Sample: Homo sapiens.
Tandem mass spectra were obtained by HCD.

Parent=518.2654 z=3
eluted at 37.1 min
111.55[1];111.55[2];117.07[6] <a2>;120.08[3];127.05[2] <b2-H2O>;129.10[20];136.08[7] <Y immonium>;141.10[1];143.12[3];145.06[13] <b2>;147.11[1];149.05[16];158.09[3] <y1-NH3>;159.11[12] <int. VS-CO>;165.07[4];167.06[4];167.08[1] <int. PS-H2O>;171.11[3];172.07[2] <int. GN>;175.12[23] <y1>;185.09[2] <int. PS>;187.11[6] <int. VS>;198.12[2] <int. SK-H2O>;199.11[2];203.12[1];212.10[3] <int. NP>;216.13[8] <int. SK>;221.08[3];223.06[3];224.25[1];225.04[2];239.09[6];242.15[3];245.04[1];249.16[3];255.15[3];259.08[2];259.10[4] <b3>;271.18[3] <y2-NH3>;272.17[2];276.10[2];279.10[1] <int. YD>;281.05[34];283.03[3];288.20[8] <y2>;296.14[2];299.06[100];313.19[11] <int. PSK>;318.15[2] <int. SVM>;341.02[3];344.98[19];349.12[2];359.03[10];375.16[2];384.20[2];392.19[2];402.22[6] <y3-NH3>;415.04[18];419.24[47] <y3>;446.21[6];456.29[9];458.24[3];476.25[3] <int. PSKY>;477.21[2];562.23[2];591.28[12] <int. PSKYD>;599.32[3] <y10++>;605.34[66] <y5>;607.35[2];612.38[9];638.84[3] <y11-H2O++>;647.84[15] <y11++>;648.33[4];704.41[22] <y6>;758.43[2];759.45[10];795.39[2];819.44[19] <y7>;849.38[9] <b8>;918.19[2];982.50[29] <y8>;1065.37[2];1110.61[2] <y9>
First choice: SGNPSKYDVSVMLR (0.99)
Modifications: none
Elemental formula: C66H109N19O22S
Theoretical neutral mass: 1551.7715 Da
Matched intensity: 51%
Protein match: Sodium channel regulatory subunit beta-2 (SCN2B, O60939)
Position in protein: 102-115
Organism: Homo sapiens
Residues the ladder does not order: S1-G2, S10-V11